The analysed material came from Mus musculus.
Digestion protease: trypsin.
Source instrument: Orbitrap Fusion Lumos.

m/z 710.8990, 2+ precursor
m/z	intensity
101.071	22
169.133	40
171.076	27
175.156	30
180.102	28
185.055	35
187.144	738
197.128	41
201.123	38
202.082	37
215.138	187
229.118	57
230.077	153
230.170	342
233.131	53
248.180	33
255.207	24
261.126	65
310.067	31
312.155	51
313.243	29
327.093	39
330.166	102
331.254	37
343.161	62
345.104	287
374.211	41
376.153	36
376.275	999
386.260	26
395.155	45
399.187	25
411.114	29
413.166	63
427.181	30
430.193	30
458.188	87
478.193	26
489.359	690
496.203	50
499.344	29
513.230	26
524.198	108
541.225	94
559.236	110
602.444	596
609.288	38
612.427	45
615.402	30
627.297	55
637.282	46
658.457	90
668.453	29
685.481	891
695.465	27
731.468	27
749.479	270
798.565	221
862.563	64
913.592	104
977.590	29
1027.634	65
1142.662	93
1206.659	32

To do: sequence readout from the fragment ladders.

The precursor at m/z 710.8990 with charge 2+ has a neutral mass of 1419.783 Da.

y ladder, read from the C-terminal end, beginning with water plus a proton (19.018):
y1 376.275: +357.257 = K(+229.16)
y2 489.359: +113.084 = L/I
y3 602.444: +113.085 = L/I
y4 749.479: +147.035 = M(+15.99)
y5 862.563: +113.084 = L/I
y6 977.590: +115.027 = D
y8 1206.659: +229.069 = a gap that could be D + N
Intact peptide (MH+) less the final y ion: 214.13 = a gap that could be L/I + T

b series from the N-terminal end, starting value H+ (1.007):
b2 215.138: +214.131 = a gap that could be L/I + T
b3 330.166: +115.028 = D
b5 559.236: +229.070 = a gap that could be D + N

The complement of y 977.590 lies 114.04 from b 330.166: N

These steps get as far as <214.131>DNDLM[Oxidation]LLK[TMT6plex], leaving the gaps open. L is written for L/I.

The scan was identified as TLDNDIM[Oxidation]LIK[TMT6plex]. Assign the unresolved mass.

TL accounts for the 214.131 gap (calc. 214.132).
The whole peptide comes to 1419.785 Da, against 1419.783 measured.

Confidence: 99%
Ions assigned: {"a2": 187.144, "b2-H2O": 197.128, "internal LD-CO": 201.123, "internal DN-CO": 202.082, "b2": 215.138, "internal LD": 229.118, "internal DN": 230.077, "intact tag": 230.170, "internal IM[Oxidation]-CO": 233.131, "internal IM[Oxidation]": 261.126, "b3-H2O": 312.155, "b3": 330.166, "internal LDN": 343.161, "internal DND": 345.104, "internal IM[Oxidation]L": 374.211, "internal DIM[Oxidation]": 376.153, "y1": 376.275, "b4-NH3": 427.181, "internal LDND": 458.188, "y2": 489.359, "b5-H2O": 541.225, "b5": 559.236, "y3": 602.444, "y4-CH4SO": 685.481, "y4-H2O": 731.468, "y4": 749.479, "y5-CH4SO": 798.565, "y5": 862.563, "y6-CH4SO": 913.592, "y6": 977.590, "y7-CH4SO": 1027.634, "y8-CH4SO": 1142.662, "y8": 1206.659}